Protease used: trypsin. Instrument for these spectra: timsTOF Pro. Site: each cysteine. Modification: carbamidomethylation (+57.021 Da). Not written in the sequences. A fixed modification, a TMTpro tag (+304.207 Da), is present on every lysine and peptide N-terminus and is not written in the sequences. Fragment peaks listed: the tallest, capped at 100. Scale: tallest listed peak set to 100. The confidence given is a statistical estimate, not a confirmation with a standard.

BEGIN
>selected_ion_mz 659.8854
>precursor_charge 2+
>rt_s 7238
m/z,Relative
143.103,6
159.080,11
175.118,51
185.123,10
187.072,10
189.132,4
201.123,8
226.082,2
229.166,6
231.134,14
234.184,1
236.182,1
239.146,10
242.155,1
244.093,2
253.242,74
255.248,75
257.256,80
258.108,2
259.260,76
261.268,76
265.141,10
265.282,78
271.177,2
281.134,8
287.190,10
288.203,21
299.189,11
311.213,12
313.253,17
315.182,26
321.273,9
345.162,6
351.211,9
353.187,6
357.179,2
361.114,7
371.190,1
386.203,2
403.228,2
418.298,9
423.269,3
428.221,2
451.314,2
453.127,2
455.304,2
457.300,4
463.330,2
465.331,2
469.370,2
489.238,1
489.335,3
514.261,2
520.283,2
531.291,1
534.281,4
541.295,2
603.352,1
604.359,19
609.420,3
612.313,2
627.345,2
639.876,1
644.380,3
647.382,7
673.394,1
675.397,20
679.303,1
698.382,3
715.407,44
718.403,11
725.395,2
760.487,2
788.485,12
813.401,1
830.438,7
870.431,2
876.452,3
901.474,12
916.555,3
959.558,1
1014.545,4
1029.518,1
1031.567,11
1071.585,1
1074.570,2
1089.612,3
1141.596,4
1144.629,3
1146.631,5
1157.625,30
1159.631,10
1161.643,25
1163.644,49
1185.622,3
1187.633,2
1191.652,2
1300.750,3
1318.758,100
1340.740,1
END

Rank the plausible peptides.
LADALQDLR
Posterior probability: 0.99

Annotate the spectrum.
mz,ion
175.12,y1
271.18,y2-NH3
288.20,y2
386.20,y3-NH3
403.23,y3
418.30,b1
489.34,b2
514.26,y4-NH3
531.29,y4
604.36,b3
627.35,y5-NH3
644.38,y5
675.40,b4
698.38,y6-NH3
715.41,y6
760.49,a5
788.49,b5
813.40,y7-NH3
830.44,y7
901.47,y8
916.56,b6
1014.55,b7-NH3
1031.57,b7
1318.76,prec

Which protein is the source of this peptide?
Prelamin-A/C (Lmna, A0A9J7J7R1), residues 291 to 299 (shared; other genes: 1).

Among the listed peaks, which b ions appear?
b1, b2, b3, b4, b5, b6 and b7.